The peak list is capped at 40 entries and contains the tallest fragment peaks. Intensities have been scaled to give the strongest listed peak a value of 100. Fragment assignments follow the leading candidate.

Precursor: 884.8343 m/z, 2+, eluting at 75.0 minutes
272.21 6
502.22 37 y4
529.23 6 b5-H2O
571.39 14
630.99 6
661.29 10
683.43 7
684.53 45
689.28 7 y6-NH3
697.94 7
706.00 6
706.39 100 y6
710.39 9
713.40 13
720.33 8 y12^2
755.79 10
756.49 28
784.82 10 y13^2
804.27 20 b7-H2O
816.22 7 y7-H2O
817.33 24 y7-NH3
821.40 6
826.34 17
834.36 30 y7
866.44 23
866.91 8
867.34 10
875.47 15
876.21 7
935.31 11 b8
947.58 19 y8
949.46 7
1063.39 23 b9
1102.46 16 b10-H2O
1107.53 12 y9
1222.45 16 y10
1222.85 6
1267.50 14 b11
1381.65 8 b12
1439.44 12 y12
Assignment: EAEGC(cam)DC(cam)LQGFNMTH - near certain, 99%
Molecular formula: C70H105N21O27S3
Share of listed intensity explained: 59%
Cleavages seen: 9 of 14

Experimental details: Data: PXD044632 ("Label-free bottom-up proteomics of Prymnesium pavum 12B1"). Sample organism: Prymnesium parvum. Conditions of this sample: strain: 12B1; material: lyophilized cell pellet; extract: tryptic peptides (urea/SDS lysate). enzyme=trypsin. Acquired on Orbitrap Fusion with CID. Low-resolution MS/MS; allow 0.5 m/z on fragment masses.